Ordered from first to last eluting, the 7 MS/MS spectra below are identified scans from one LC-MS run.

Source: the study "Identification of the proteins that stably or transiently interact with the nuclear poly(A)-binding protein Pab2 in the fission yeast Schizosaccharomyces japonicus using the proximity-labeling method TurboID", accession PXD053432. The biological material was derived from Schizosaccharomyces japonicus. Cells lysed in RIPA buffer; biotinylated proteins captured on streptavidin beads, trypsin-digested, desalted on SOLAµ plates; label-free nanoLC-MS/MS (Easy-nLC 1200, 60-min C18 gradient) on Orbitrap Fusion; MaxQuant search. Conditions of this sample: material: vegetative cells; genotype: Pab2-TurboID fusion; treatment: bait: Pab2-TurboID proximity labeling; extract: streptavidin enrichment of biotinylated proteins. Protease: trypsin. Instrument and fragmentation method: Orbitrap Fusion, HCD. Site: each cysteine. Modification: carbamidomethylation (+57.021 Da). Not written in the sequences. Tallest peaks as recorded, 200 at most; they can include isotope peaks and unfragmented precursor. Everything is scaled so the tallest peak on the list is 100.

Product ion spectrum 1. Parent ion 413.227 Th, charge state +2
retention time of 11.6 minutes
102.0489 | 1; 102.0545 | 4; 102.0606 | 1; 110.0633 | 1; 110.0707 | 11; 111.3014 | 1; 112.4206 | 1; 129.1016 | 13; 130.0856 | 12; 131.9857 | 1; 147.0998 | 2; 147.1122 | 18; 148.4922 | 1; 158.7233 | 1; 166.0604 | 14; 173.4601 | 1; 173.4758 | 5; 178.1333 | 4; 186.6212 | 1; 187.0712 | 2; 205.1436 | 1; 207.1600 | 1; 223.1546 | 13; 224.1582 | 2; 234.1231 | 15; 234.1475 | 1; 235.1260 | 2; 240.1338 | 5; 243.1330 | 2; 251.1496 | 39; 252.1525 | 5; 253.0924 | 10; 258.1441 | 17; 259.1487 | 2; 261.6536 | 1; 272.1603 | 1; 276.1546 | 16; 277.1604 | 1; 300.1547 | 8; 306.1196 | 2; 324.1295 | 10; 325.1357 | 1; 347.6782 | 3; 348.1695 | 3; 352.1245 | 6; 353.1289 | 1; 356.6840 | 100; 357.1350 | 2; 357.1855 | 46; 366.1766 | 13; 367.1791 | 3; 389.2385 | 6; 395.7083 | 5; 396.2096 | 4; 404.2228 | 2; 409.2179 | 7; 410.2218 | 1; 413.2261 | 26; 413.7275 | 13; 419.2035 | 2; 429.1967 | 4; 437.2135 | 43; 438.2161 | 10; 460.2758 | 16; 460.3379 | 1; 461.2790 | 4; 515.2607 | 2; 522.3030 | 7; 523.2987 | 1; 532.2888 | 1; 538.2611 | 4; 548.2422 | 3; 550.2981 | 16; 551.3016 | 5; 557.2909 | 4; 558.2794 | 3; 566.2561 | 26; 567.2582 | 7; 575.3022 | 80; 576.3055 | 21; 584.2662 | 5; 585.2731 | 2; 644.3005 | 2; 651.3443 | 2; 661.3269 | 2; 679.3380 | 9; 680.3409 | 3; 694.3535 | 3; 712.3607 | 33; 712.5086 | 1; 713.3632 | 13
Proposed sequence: LHDAIEK
Certainty: highly likely
Runners-up: IHDAIEK - less likely
Mass alone cannot separate the I and L versions.
Fragment assignments for the leading candidate:
- 356.6840: y(6)^2
- 575.3022: y(5)
- 357.1855: y(6)^2 isotope
- 437.2135: b(4)
- 251.1496: b(2)
- 712.3607: y(6)
- 413.2261: prec^2
- 576.3055: y(5) isotope
- 147.1122: y(1)
- 258.1441: y(2)-H2O
- 276.1546: y(2)
- 460.2758: y(4)
- 550.2981: b(5)
- 223.1546: a(2)
- 413.7275: prec^2 isotope
- 713.3632: y(6) isotope
- 129.1016: y(1)-H2O
- 366.1766: b(3)
- 130.0856: y(1)-NH3
- 110.0707: immonium H
- 324.1295: int HDA
- 438.2161: b(4) isotope
- 253.0924: int HD
- 679.3380: b(6)
- 300.1547: int DAI
- 522.3030: a(5)
- 409.2179: a(4)
- 389.2385: y(3)
- 252.1525: b(2) isotope
- 551.3016: b(5) isotope
- 461.2790: y(4) isotope
- 102.0545: immonium E
- 557.2909: y(5)-H2O
- 429.1967: int DAIE
- 347.6782: y(6)-H2O^2
- 680.3409: b(6) isotope
- 694.3535: y(6)-H2O
- 558.2794: y(5)-NH3
- 367.1791: b(3) isotope
- 348.1695: b(3)-H2O
- 243.1330: int IE
- 419.2035: b(4)-H2O
- 651.3443: a(6)
- 224.1582: a(2) isotope
- 661.3269: b(6)-H2O
- 187.0712: int DA
- 404.2228: prec-H2O^2
- 259.1487: y(2)-H2O isotope
- 532.2888: b(5)-H2O
- 410.2218: a(4) isotope
- 325.1357: int HDA isotope
- 277.1604: y(2) isotope

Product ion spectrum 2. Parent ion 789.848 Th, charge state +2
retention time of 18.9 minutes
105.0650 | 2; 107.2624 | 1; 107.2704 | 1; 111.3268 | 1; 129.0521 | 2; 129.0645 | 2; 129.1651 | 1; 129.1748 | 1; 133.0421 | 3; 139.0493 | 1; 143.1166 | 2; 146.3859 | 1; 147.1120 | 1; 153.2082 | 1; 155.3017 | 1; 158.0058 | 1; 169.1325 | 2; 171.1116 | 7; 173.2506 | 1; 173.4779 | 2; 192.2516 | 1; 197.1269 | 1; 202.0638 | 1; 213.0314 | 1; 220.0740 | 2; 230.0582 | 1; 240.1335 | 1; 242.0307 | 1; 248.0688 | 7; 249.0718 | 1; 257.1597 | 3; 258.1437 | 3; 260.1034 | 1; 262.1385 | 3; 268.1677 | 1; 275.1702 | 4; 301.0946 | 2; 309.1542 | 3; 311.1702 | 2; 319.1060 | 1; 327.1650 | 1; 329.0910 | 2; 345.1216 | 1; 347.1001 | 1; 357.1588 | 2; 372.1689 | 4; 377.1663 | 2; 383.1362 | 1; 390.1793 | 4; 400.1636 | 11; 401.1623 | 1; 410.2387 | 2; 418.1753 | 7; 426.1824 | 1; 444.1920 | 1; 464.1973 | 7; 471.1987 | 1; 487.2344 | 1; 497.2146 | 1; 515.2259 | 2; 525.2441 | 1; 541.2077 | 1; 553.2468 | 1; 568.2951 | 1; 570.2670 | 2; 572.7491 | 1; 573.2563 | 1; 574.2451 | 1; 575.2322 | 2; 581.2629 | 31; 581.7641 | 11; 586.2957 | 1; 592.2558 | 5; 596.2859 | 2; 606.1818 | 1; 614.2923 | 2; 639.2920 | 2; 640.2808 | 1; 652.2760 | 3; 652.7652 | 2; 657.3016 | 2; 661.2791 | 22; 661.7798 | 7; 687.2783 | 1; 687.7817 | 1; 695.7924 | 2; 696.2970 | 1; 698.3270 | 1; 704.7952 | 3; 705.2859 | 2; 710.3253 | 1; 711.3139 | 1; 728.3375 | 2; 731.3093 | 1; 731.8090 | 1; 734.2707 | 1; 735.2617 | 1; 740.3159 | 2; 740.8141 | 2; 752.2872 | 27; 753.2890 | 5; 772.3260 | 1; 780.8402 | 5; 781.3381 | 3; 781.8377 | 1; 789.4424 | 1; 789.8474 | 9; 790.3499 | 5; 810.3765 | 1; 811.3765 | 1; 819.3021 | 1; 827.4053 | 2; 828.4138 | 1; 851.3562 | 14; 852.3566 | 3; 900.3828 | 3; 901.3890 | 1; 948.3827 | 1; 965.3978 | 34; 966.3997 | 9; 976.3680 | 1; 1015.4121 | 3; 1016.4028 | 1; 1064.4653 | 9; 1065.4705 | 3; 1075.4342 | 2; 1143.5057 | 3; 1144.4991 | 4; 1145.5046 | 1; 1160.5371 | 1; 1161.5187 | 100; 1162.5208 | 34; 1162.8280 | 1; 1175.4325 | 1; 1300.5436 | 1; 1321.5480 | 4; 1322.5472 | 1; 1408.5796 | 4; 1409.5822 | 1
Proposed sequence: VASCPVNVCQSDDK
Certainty: almost certain
Fragment assignments:
- 1161.5187: y(10)
- 965.3978: y(8)
- 1162.5208: y(10) isotope
- 581.2629: y(10)^2
- 752.2872: y(6)
- 661.2791: y(11)^2
- 851.3562: y(7)
- 581.7641: y(10)^2 isotope
- 400.1636: b(4)-H2O
- 1064.4653: y(9)
- 789.8474: prec^2
- 966.3997: y(8) isotope
- 248.0688: int SC
- 661.7798: y(11)^2 isotope
- 171.1116: b(2)
- 418.1753: b(4)
- 464.1973: y(4)
- 592.2558: y(5)
- 790.3499: prec^2 isotope
- 780.8402: prec-H2O^2
- 753.2890: y(6) isotope
- 390.1793: a(4)
- 1321.5480: y(11)
- 1408.5796: y(12)
- 1144.4991: y(10)-NH3
- 258.1437: b(3)
- 704.7952: y(12)^2
- 262.1385: y(2)
- 852.3566: y(7) isotope
- 133.0421: immonium C(cam)
- 1143.5057: y(10)-H2O
- 1065.4705: y(9) isotope
- 652.2760: y(11)-H2O^2
- 781.3381: prec-H2O^2 isotope
- 827.4053: b(8)
- 728.3375: b(7)
- 143.1166: a(2)
- 220.0740: int SC-CO
- 377.1663: y(3)
- 570.2670: int PVNVC
- 614.2923: b(6)
- 301.0946: int ASC-H2O
- 515.2259: b(5)
- 357.1588: int CPV
- 410.2387: int PVNV
- 311.1702: int PVN
- 740.3159: y(13)^2
- 169.1325: int PV-CO
- 695.7924: y(12)-H2O^2
- 652.7652: y(11)-NH3^2
- 575.2322: y(5)-NH3
- 740.8141: y(13)^2 isotope
- 596.2859: b(6)-H2O
- 735.2617: y(6)-NH3
- 711.3139: b(7)-NH3
- 1409.5822: y(12) isotope
- 319.1060: int ASC
- 1322.5472: y(11) isotope
- 572.7491: y(10)-NH3^2
- 810.3765: b(8)-NH3
- 698.3270: int PVNVCQ
- 197.1269: int PV
- 444.1920: int SCPV
- 696.2970: y(12)-H2O^2 isotope
- 731.8090: y(13)-H2O^2 isotope
- 1145.5046: y(10)-NH3 isotope
- 240.1335: b(3)-H2O
- 731.3093: y(13)-H2O^2
- 230.0582: int SC-H2O
- 734.2707: y(6)-H2O
- 497.2146: b(5)-H2O
- 147.1120: y(1)
- 574.2451: y(5)-H2O
- 487.2344: a(5)
- 781.8377: prec-H2O^2 2nd isotope
- 811.3765: b(8)-NH3 isotope
- 710.3253: b(7)-H2O
- 426.1824: y(7)^2
- 471.1987: int CPVN
- 573.2563: y(10)-NH3^2 isotope
- 828.4138: b(8) isotope
- 260.1034: int VC
- 345.1216: int SCP
- 249.0718: int SC isotope

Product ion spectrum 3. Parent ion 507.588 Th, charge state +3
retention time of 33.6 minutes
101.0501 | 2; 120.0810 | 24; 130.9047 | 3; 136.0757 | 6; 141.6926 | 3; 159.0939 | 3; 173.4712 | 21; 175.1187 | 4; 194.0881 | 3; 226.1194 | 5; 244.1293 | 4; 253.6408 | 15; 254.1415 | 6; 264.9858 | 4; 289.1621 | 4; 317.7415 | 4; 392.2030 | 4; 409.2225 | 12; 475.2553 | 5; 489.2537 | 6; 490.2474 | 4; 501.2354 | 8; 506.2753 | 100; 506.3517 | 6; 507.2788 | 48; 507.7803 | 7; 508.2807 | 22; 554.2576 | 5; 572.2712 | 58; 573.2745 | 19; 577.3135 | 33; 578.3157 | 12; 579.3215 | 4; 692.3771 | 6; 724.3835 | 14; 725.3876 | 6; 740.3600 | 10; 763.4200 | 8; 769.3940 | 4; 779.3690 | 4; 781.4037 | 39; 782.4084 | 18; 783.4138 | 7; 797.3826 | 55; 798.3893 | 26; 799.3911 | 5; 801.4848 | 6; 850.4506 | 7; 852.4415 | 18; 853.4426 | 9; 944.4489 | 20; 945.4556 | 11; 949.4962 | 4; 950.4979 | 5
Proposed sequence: KDGEAAPAGFAPSFR
Certainty: almost certain
Fragment assignments:
- 572.2712: b(6)
- 797.3826: b(9)
- 781.4037: y(7)
- 577.3135: y(5)
- 798.3893: b(9) isotope
- 120.0810: immonium F
- 944.4489: b(10)
- 573.2745: b(6) isotope
- 782.4084: y(7) isotope
- 852.4415: y(8)
- 253.6408: y(4)^2
- 724.3835: y(6)
- 409.2225: y(3)
- 578.3157: y(5) isotope
- 945.4556: b(10) isotope
- 740.3600: b(8)
- 853.4426: y(8) isotope
- 501.2354: b(5)
- 783.4138: y(7) 2nd isotope
- 254.1415: y(4)^2 isotope
- 489.2537: y(4)-NH3
- 725.3876: y(6) isotope
- 226.1194: b(2)-H2O
- 554.2576: b(6)-H2O
- 950.4979: y(9) isotope
- 799.3911: b(9) 2nd isotope
- 475.2553: y(9)^2
- 949.4962: y(9)
- 779.3690: b(9)-H2O
- 289.1621: y(5)^2
- 175.1187: y(1)
- 769.3940: a(9)
- 579.3215: y(5) 2nd isotope
- 244.1293: b(2)

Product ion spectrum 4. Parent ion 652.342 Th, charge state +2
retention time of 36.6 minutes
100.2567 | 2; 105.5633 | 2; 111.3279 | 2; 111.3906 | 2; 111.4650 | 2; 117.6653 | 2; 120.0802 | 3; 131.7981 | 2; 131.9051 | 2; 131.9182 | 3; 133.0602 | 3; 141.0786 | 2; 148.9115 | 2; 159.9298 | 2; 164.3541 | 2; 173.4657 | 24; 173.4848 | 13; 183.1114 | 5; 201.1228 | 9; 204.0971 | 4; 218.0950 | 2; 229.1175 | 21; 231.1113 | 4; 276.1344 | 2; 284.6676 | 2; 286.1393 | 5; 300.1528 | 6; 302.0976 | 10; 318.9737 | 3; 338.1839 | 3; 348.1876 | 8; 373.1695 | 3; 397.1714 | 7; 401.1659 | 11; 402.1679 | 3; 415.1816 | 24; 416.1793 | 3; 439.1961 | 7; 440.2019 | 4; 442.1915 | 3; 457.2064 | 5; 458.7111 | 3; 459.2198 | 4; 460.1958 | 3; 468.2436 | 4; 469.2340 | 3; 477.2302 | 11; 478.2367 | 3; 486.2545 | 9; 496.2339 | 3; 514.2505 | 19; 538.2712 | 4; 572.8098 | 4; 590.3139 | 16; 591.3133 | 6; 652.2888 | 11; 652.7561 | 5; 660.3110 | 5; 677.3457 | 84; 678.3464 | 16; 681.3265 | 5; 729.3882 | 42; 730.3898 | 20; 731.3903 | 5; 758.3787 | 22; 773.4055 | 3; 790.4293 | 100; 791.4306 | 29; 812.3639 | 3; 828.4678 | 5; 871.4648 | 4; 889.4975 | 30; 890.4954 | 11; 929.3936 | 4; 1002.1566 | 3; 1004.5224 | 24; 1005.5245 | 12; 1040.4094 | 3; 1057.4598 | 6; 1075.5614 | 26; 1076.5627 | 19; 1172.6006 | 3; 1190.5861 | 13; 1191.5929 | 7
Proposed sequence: LDADVISIENSK
Certainty: almost certain
Fragment assignments:
- 790.4293: y(7)
- 677.3457: y(6)
- 889.4975: y(8)
- 791.4306: y(7) isotope
- 1075.5614: y(10)
- 1004.5224: y(9)
- 415.1816: b(4)
- 229.1175: b(2)
- 1076.5627: y(10) isotope
- 514.2505: b(5)
- 678.3464: y(6) isotope
- 590.3139: y(5)
- 1190.5861: y(11)
- 1005.5245: y(9) isotope
- 890.4954: y(8) isotope
- 477.2302: y(4)
- 401.1659: int DADV
- 302.0976: int DAD
- 486.2545: a(5)
- 201.1228: a(2)
- 348.1876: y(3)
- 1191.5929: y(11) isotope
- 397.1714: b(4)-H2O
- 591.3133: y(5) isotope
- 300.1528: b(3)
- 286.1393: int ADV
- 459.2198: y(4)-H2O
- 773.4055: y(7)-NH3
- 402.1679: int DADV isotope
- 478.2367: y(4) isotope

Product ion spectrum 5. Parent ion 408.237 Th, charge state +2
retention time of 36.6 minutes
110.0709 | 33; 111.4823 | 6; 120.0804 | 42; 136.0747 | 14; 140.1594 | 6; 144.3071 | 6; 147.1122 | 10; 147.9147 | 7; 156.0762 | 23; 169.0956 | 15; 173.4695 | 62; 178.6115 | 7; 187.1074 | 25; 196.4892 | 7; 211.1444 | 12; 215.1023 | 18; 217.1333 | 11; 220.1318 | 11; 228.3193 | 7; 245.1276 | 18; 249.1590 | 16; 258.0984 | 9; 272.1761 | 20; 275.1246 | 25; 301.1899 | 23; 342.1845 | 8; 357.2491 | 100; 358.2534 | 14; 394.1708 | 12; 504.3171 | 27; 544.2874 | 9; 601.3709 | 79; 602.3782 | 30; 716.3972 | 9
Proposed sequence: VDPFPLK
Certainty: almost certain
Fragment assignments:
- 357.2491: y(3)
- 601.3709: y(5)
- 120.0804: immonium F
- 602.3782: y(5) isotope
- 504.3171: y(4)
- 187.1074: a(2)
- 301.1899: y(5)^2
- 245.1276: int PF
- 215.1023: b(2)
- 358.2534: y(3) isotope
- 211.1444: int PL
- 217.1333: int PF-CO
- 147.1122: y(1)
- 716.3972: y(6)

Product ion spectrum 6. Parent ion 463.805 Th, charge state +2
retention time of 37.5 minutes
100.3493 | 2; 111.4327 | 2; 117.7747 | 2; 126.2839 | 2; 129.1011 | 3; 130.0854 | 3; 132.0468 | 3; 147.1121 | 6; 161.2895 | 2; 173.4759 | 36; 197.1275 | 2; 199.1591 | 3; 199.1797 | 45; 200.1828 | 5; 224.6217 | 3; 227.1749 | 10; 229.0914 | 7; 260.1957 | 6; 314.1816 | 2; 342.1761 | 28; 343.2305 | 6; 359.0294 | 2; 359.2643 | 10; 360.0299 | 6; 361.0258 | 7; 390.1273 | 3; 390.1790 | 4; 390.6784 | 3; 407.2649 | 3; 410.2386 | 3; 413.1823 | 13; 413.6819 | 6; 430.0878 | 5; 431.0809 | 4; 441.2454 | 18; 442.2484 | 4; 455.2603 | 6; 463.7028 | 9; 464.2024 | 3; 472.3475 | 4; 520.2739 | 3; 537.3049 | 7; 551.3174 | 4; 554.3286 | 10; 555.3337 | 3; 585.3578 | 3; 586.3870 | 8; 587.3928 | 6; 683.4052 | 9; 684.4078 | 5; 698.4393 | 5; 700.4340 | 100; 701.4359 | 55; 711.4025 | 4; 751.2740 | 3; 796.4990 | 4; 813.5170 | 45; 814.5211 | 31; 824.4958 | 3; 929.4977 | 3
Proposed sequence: LLNNIVIK
Certainty: almost certain
Fragment assignments:
- 700.4340: y(6)
- 701.4359: y(6) isotope
- 199.1797: a(2)
- 813.5170: y(7)
- 814.5211: y(7) isotope
- 342.1761: int LNN
- 441.2454: int NNIV
- 359.2643: y(3)
- 227.1749: b(2)
- 683.4052: y(6)-NH3
- 586.3870: y(5)
- 229.0914: int NN
- 147.1121: y(1)
- 587.3928: y(5) isotope
- 260.1957: y(2)
- 455.2603: b(4)
- 684.4078: y(6)-NH3 isotope
- 200.1828: a(2) isotope
- 442.2484: int NNIV isotope
- 551.3174: b(5)-NH3
- 472.3475: y(4)
- 407.2649: y(7)^2
- 129.1011: y(1)-H2O
- 130.0854: y(1)-NH3

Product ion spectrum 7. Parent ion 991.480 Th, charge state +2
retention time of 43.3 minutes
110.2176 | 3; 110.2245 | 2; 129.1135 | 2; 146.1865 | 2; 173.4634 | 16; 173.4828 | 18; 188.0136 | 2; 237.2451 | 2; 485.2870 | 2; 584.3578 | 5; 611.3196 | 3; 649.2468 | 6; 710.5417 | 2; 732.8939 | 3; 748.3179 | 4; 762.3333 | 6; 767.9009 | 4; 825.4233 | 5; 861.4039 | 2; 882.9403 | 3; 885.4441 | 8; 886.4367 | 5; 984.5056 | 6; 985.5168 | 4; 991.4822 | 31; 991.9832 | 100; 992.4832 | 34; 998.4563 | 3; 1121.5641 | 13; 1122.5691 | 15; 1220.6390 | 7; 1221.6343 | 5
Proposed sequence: AFDDAEIVHVEGDVNPVR
Certainty: highly likely
Fragment assignments:
- 991.4822: prec^2
- 1122.5691: y(10) isotope
- 1121.5641: y(10)
- 885.4441: y(8)
- 1220.6390: y(11)
- 984.5056: y(9)
- 649.2468: b(6)
- 762.3333: b(7)
- 1221.6343: y(11) isotope
- 584.3578: y(5)
- 985.5168: y(9) isotope
- 998.4563: b(9)
- 861.4039: b(8)
- 485.2870: y(4)
- 129.1135: immonium R